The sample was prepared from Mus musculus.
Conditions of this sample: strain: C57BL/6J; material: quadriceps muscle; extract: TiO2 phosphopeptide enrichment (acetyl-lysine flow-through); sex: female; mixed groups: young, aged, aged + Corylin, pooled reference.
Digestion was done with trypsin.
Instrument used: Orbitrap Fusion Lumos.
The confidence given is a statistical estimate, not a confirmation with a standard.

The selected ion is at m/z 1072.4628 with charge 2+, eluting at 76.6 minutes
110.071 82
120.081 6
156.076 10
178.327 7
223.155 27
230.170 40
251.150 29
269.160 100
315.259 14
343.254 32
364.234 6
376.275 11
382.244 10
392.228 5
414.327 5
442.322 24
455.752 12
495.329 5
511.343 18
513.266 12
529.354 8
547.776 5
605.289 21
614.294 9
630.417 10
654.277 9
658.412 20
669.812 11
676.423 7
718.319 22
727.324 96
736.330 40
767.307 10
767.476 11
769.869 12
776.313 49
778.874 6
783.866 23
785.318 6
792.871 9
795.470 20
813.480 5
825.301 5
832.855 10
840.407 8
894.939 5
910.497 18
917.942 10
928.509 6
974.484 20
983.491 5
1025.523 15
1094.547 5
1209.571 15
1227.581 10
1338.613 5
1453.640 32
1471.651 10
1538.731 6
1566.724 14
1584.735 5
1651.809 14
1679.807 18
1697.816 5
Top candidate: (+229.16)-LVS(+79.97)FHDDS(+79.97)DEDLLHI [0.99]
Molecular formula: C85[13C]4H137N20[15N]O36P2
Calculated monoisotopic mass: 2142.9115 Da
Error: -0.2 ppm
Intensity explained: 48%
Cleavages seen: 5 of 14
Source protein: Cation-independent mannose-6-phosphate receptor (Igf2r, Q07113)
Location: 2469-2483
Observed mass: 2142.911 Da
Assignments: 110.071 [H immonium], 120.081 [F immonium], 230.170 [intact tag], 251.150 [y2-H2O], 269.160 [y2], 315.259 [a1], 343.254 [b1], 364.234 [y3-H2O], 382.244 [y3], 414.327 [a2], 442.322 [b2], 495.329 [y4], 511.343 [b3-H3PO4], 513.266 [b7-H3PO4²⁺], 654.277 [b9-H3PO4²⁺], 658.412 [b4-H3PO4], 776.313 [b11-H3PO4²⁺], 795.470 [b5-H3PO4], 825.301 [b11²⁺], 832.855 [b12-H3PO4²⁺], 910.497 [b6-H3PO4], 1025.523 [b7-H3PO4]